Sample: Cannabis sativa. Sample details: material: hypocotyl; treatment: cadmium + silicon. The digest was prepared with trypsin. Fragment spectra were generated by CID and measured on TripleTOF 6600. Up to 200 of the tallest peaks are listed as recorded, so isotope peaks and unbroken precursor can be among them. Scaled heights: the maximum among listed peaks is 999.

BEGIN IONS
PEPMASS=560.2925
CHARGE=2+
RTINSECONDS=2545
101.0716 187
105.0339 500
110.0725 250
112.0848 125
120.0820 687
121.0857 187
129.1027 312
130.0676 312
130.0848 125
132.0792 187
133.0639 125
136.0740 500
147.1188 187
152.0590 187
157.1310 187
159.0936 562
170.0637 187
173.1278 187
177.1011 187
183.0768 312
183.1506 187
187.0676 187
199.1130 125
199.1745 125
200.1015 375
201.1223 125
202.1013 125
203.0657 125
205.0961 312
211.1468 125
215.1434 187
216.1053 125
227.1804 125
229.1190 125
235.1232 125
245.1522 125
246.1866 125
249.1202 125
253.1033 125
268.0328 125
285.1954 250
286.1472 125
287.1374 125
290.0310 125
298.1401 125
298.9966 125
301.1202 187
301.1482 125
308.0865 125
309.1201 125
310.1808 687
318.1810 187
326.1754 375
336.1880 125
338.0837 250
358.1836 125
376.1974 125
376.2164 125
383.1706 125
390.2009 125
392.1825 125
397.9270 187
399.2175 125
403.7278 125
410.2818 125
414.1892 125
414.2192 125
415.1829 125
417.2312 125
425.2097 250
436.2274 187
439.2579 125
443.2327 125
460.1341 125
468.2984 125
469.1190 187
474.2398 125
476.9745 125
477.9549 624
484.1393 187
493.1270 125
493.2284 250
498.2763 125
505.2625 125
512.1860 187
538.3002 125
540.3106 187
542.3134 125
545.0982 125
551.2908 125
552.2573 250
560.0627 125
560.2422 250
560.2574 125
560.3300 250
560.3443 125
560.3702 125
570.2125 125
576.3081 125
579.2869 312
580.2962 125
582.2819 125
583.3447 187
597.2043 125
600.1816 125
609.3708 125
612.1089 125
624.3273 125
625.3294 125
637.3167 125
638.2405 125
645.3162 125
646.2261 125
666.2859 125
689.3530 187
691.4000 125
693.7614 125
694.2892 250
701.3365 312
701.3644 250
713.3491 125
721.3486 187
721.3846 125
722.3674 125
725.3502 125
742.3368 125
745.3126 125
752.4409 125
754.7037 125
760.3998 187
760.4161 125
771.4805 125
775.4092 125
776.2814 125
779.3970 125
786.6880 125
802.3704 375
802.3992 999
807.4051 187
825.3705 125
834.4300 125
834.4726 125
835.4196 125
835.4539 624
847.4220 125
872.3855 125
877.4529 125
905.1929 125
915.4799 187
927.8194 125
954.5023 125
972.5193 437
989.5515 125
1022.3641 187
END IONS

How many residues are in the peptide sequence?
Peptide length = 9 residues.

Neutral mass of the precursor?
1118.570 Da [(m/z − 1.00728) × 2].

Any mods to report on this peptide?
None.

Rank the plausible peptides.
FGITYIDYK
P(correct): 98%

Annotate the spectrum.
y6 (802.3992) | imm(F) (120.0820) | y2 (310.1808) | imm(Y) (136.0740) | y8 (972.5193) | y1-18 (129.1027) | b2 (205.0961) | y5 (701.3365) | y3 (425.2097) | internal TYID (493.2284) | imm(F) isotope (121.0857) | a2 (177.1011) | b3 (318.1810) | y7 (915.4799) | y1-17 (130.0848) | internal YID (392.1825) | parent-18(2+) (551.2908) | b5 (582.2819) | y8-18 (954.5023)

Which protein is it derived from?
Uncharacterized protein (LOC115725002, A0A803Q8A1), residues 480 to 488; it is shared, with other genes numbering 1.

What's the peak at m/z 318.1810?
m/z 318.1810 is due to b3, that is, the first 3 residues (FGI), charge 1+.